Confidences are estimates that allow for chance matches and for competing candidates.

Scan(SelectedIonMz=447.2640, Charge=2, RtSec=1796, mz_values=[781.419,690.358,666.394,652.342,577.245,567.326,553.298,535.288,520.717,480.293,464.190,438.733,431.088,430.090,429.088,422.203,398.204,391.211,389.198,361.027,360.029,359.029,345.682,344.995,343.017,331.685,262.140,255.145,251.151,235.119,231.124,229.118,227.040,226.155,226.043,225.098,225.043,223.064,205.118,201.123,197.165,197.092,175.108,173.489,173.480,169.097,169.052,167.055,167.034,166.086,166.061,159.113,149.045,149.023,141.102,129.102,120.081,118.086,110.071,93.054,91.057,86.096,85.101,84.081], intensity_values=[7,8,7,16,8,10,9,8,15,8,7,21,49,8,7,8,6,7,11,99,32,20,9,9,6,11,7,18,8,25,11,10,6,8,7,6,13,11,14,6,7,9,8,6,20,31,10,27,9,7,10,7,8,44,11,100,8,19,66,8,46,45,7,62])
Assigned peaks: 84.08 = Imm-K-NH3 | 86.10 = Imm-L/I | 110.07 = Imm-H | 118.09 = y1 | 175.11 = y2 | 262.14 = y3 | 652.34 = y7
Proposed peptides:
1) KIPHGVSGV, 0.90
Formula: C40H68N12O11
Monoisotopic mass: 892.5131 Da
Matched intensity: 20%
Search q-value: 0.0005
Source protein: Dihydropyrimidinase-related protein 5 (DPYSL5, Q9BPU6)
Measured neutral mass: 892.513 Da
Residues the ladder does not order: K1-I2, P3-V6

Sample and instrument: In terms of species, the sample is from Homo sapiens. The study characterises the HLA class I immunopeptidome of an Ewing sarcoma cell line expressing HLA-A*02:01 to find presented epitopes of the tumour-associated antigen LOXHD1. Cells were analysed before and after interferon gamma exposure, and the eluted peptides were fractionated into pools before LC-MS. The sample: run type: fraction series; strain: SK-N-MC expressing HLA-A*02:01; material: cells; health: Ewing sarcoma; treatment: interferon gamma; dose: 100 IU/mL; time: 24 h; extract: HLA class I peptides (bb7.2 immunoprecipitation); fraction: 2. No enzymatic digestion preceded the measurement of these peptides. Acquired on Orbitrap Fusion with HCD.